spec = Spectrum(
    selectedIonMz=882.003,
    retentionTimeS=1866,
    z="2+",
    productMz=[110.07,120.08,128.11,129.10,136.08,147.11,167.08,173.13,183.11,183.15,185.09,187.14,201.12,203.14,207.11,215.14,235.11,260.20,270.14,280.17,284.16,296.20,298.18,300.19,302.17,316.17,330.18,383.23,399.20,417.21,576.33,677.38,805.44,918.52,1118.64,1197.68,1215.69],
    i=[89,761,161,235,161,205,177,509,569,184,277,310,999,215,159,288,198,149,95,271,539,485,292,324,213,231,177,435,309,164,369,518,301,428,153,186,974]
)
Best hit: VTLSFPSILQTGTGTLK (prob. 99%)
Mods: none
Chemical formula: C80H135N19O25
Calculated monoisotopic mass: 1761.9877 Da
Share of listed intensity explained: 83%
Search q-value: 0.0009
Source protein: Aminopeptidase (NPEPPS, A0A5F5PJE0)
Position in protein: 171-187
Taxon: Equus caballus
Measured neutral mass: 1761.991 Da
Stretches of unproven order: V1-T2, L3-F5, S7-I8, G12-T15
Fragment annotation: 201.12 -> b2, 1215.69 -> y12, 120.08 -> imm F, 183.11 -> b2-H2O, 284.16 -> TLS-H2O internal, 677.38 -> y7, 173.13 -> a2, 296.20 -> b3-H2O, 383.23 -> b4-H2O, 918.52 -> y9, 576.33 -> y6, 187.14 -> TL-CO internal, 805.44 -> y8, 298.18 -> PSI internal, 215.14 -> TL internal, 185.09 -> PS internal, 280.17 -> PSI-H2O internal, 129.10 -> y1-H2O, 302.17 -> TLS internal, 147.11 -> y1, 235.11 -> SF internal, 1197.68 -> y12-H2O, 167.08 -> PS-H2O internal, 207.11 -> SF-CO internal, 1118.64 -> y11, 260.20 -> y2

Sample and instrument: This sample is of Equus caballus origin. Sample conditions: material: synovial fluid; extract: ProteoMiner depleted. Digestion of the proteins employed trypsin. MS instrument: Q Exactive.